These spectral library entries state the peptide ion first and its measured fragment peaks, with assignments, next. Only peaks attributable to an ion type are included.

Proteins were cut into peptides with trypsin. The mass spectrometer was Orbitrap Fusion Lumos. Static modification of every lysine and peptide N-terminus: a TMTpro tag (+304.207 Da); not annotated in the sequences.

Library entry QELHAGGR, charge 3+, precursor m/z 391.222
110.071 : 533 <immonium H>, 158.092 : 64 <y1-NH3+>
175.119 : 86 <y1+>, 209.103 : 83 <HA internal>
215.114 : 45 <y2-NH3+>, 249.133 : 369 <y5++>
251.150 : 29 <LH internal>, 272.135 : 76 <y3-NH3+>
289.162 : 277 <y3+>, 305.214 : 75 <cleaved tag>
305.674 : 42 <y6++>, 343.172 : 87 <y4-NH3+>
360.199 : 1000 <y4+>, 405.278 : 63 <a1+>
406.733 : 40 <b4++>, 433.273 : 481 <b1+>
480.231 : 52 <y5-NH3+>, 497.258 : 530 <y5+>
534.321 : 154 <a2+>, 562.316 : 866 <b2+>
610.342 : 173 <y6+>, 647.405 : 114 <a3+>
675.400 : 358 <b3+>, 721.372 : 29 <y7-H2O+>
722.358 : 19 <y7-NH3+>, 739.384 : 199 <y7+>
Confidence in the match: confident, 99%

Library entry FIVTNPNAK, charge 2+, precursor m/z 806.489
212.103 : 14 <NP internal>, 216.098 : 20 <TN internal>
283.139 : 14 <PNA internal>, 305.214 : 147 <cleaved tag>
424.287 : 176 <a1+>, 451.320 : 263 <y1+>
452.283 : 692 <b1+>, 522.356 : 223 <y2+>
537.372 : 104 <a2+>, 565.366 : 599 <b2+>
619.372 : 22 <y3-NH3+>, 636.396 : 48 <y3+>
636.444 : 45 <a3+>, 664.435 : 469 <b3+>
715.441 : 38 <y4-H2O+>, 716.426 : 30 <y4-NH3+>
733.452 : 1000 <y4+>, 747.471 : 74 <b4-H2O+>
765.482 : 286 <b4+>, 797.482 : 68 <parent-H2O++>
797.974 : 175 <parent-NH3++>, 830.469 : 31 <y5-NH3+>
847.494 : 184 <y5+>, 851.528 : 73 <a5+>
861.511 : 123 <b5-H2O+>, 879.525 : 446 <b5+>
930.532 : 20 <y6-H2O+>, 931.521 : 42 <y6-NH3+>
948.542 : 308 <y6+>, 976.580 : 36 <b6+>
1030.583 : 26 <y7-NH3+>, 1047.611 : 215 <y7+>
1090.619 : 63 <b7+>, 1133.664 : 16 <a8+>
1160.692 : 118 <y8+>, 1161.660 : 79 <b8+>
Confidence in the match: confident, 99%

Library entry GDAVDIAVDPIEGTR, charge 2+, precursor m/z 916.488
305.214 : 53 <cleaved tag>, 333.188 : 101 <y3+>
340.186 : 11 <PIE internal>, 362.234 : 22 <b1+>
445.201 : 11 <y4-NH3+>, 462.230 : 12 <y4+>
477.263 : 115 <b2+>, 548.299 : 62 <b3+>
619.373 : 22 <a4+>, 647.370 : 66 <b4+>
655.340 : 30 <y6-NH3+>, 672.367 : 1000 <y6+>
762.396 : 183 <b5+>, 787.394 : 14 <y7+>
875.478 : 54 <b6+>, 907.967 : 20 <parent-NH3++>
946.509 : 42 <b7+>, 957.490 : 19 <y9+>
1045.579 : 31 <b8+>, 1046.581 : 31 <b8+ isotope>
1070.581 : 84 <y10+>, 1071.583 : 110 <y10+ isotope>
1160.613 : 135 <b9+>, 1161.612 : 172 <b9+ isotope>
1185.608 : 21 <y11+>, 1186.608 : 25 <y11+ isotope>
1284.669 : 15 <y12+>, 1285.675 : 19 <y12+ isotope>
1355.705 : 37 <y13+>
Confidence in the match: confident, 99%

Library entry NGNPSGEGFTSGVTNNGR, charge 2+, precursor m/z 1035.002
232.140 : 73 <y2+>, 419.257 : 297 <b1+>
476.277 : 150 <b2+>, 561.271 : 131 <y5+>
562.326 : 208 <a3+>, 590.321 : 788 <b3+>
717.360 : 106 <y7+>, 774.402 : 87 <b5+>
804.393 : 132 <y8+>, 831.426 : 69 <b6+>
905.438 : 101 <y9+>, 960.467 : 139 <b7+>
1017.493 : 79 <b8+>, 1026.491 : 438 <parent-NH3++>
1026.986 : 1000 <parent-NH3++ isotope>, 1109.529 : 155 <y11+>
1110.530 : 157 <y11+ isotope>, 1295.584 : 88 <y13+>
1296.589 : 131 <y13+ isotope>, 1461.660 : 75 <y15-H2O+>
1462.664 : 122 <y15-NH3+>, 1479.680 : 305 <y15+>
Confidence in the match: confident, 99%

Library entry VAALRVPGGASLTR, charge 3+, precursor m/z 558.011
158.092 : 96 <y1-NH3+>, 175.118 : 399 <y1+>
259.139 : 120 <y2-NH3+>, 276.166 : 66 <y2+>
305.214 : 78 <cleaved tag>, 376.287 : 56 <a1+>
379.710 : 252 <y8++>, 404.282 : 175 <b1+>
408.273 : 496 <b5++>, 457.808 : 85 <b6++>
475.319 : 124 <b2+>, 476.280 : 51 <y4+>
546.355 : 413 <b3+>, 552.007 : 120 <parent-H2O+++>
598.871 : 117 <b10++>, 604.336 : 92 <y6+>
634.872 : 173 <y13++>, 642.390 : 453 <b11++>
659.438 : 111 <b4+>, 661.360 : 170 <y7+>
698.931 : 193 <b12++>, 758.406 : 1000 <y8+>
857.480 : 368 <y9+>, 897.582 : 56 <b6-NH3+>
996.556 : 110 <y10-NH3+>, 1109.638 : 74 <y11-NH3+>
1180.670 : 114 <y12-NH3+>, 1251.709 : 250 <y13-NH3+>
Confidence in the match: confident, 99%